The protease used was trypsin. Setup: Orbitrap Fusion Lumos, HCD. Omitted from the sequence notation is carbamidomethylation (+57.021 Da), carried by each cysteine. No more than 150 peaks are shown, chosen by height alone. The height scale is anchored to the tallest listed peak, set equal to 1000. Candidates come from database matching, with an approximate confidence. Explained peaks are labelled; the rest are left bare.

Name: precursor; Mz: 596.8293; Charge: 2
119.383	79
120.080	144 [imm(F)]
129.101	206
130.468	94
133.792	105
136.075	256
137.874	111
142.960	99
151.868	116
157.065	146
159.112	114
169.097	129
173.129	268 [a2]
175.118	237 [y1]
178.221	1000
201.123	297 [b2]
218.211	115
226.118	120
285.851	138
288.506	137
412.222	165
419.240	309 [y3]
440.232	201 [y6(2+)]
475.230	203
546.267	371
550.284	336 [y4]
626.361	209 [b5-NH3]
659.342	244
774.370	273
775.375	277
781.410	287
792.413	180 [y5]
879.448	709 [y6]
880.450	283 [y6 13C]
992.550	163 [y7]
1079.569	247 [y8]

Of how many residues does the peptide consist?
Length: 9 residues.

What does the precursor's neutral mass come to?
1191.644 Da, found by subtracting 1.00728 from the m/z and multiplying the difference by 2.

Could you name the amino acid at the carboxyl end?
It is arginine (R).

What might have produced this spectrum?
LSLSK[+114.0429]MPFR (confidence 0.99)

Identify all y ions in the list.
y1, y3, y4, y5, y6, y7 and y8.

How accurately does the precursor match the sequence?
m/z (calc) = 596.8290; error = +0.5 ppm.